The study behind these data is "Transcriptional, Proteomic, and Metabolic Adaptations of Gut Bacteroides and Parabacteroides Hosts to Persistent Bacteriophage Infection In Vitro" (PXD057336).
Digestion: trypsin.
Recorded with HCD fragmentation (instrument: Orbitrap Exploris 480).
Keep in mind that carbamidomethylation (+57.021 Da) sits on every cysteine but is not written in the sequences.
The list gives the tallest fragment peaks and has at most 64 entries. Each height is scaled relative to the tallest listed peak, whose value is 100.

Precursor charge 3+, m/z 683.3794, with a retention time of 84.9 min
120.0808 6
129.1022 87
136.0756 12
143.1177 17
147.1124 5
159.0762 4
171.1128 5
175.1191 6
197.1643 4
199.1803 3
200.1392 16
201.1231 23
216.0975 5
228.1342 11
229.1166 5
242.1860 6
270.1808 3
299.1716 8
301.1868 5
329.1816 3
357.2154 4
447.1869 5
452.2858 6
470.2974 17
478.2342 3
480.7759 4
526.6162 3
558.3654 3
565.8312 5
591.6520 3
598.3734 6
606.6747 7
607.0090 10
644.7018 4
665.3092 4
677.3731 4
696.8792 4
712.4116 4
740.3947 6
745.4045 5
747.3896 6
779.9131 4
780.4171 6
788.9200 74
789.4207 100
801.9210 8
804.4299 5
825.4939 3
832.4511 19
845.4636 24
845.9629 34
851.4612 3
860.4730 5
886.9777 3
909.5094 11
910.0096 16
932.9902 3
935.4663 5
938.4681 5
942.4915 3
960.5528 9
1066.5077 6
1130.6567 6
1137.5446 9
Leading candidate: TGGILIYDGYGIINPPTRK [highly likely]
PTMs: none; Molecular formula: C94H150N24O27; Error: +3.0 ppm; Share of listed intensity explained: 21%; Bonds covered: 7 of 18; Observed mass: 2047.116 Da; Order not fixed by the main ion series: T1-G2, Y7-I12, N14-R18
Peak assignments: y1 147.1124 | y6 712.4116 | y7 825.4939 | y13++ 747.3896 | y15++ 860.4730 | b2 159.0762 | b3 216.0975 | b4 329.1816 | y1-H2O 129.1022 | y15-H2O++ 851.4612 | a4 301.1868 | precursor-H2O+++ 677.3731 | immonium Y 136.0756
Probably co-isolated: NLAMMNVIAMEK, charge 2, m/z 682.84; its peaks: b2 228.1342 | b3 299.1716 | y4 478.2342 | y7 804.4299 | y8 935.4663 | y9 1066.5077 | y10 1137.5446